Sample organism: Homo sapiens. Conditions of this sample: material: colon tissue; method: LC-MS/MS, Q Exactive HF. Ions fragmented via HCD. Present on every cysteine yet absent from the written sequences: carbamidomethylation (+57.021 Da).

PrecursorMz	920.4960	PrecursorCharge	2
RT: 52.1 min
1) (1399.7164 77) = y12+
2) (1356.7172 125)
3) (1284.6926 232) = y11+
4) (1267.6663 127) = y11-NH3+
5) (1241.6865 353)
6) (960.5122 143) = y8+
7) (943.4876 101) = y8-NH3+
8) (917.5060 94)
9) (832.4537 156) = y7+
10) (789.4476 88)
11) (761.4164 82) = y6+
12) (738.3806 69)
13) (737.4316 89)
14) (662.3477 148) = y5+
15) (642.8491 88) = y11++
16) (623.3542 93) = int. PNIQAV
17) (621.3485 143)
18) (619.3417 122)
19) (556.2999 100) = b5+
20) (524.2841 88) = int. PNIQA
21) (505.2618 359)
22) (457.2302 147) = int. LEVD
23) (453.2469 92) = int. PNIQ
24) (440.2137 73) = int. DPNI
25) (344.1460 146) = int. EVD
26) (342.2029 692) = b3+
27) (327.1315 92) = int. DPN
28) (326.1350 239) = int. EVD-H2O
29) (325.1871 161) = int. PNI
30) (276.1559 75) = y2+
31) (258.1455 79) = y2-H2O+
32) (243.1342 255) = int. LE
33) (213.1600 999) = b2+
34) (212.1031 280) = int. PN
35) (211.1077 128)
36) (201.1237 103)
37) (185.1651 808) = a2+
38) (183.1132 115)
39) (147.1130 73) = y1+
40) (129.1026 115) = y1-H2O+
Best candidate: VLEVDPNIQAVRTQ(deam)EK (very likely) or VLEVDPNIQAVR(cit)TQEK (long shot)
Mods: deamidation on Q14
Monoisotopic mass: 1838.9738 Da
Precursor mass error: +2.0 ppm
Share of listed intensity explained: 76%
Taxon: Homo sapiens
Observed mass: 1838.977 Da
Order not shown by the fragments: V1-L2, P6-I8, R12-Q14